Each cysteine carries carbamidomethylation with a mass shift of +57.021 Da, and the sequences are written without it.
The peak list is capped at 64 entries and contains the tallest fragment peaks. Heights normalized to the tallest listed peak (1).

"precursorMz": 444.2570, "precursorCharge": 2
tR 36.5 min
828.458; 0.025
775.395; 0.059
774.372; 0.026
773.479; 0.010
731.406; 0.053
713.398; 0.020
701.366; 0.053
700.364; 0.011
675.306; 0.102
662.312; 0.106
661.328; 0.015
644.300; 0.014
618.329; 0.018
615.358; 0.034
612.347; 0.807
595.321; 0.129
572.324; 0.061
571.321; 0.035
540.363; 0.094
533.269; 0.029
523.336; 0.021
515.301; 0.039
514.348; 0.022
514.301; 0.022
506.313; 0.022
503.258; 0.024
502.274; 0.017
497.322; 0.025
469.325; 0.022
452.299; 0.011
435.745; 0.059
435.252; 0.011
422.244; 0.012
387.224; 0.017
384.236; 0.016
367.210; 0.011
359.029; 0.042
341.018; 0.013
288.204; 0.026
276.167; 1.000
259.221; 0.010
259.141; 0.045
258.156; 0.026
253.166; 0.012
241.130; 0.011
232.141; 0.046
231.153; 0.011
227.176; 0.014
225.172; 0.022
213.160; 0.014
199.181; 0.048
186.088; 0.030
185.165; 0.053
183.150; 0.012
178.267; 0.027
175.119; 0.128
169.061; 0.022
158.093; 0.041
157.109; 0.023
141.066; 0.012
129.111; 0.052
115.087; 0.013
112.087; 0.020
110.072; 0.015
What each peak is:
  112.087 imm. R-17
  157.109 y1-18
  158.093 y1-17
  175.119 y1
  253.166 b2-17
  258.156 y2-18
  259.141 y2-17
  276.167 y2
  367.210 b3-17
  384.236 b3
  435.252 p-18^2
  435.745 p-17^2
  469.325 a4
  497.322 b4
  595.321 b5-17
  612.347 b5
  713.398 b6
  731.406 y6
Potential peptides:
  RLNLDTR, 99%
Mods: none; Theoretical neutral mass: 886.4985 Da; Mass error: +1.1 ppm; Intensity explained: 64%; Measured neutral mass: 886.499 Da

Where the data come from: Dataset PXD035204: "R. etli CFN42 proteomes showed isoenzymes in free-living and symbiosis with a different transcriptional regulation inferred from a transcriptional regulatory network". Origin (species): Rhizobium etli CFN 42. The sample: strain: CFN42; material: free-living cells; setting: free-living culture; time: 6 h growth; medium: minimal medium with ammonium chloride and succinate. Protein cleavage by trypsin. Which instrument and fragmentation? LTQ and HCD.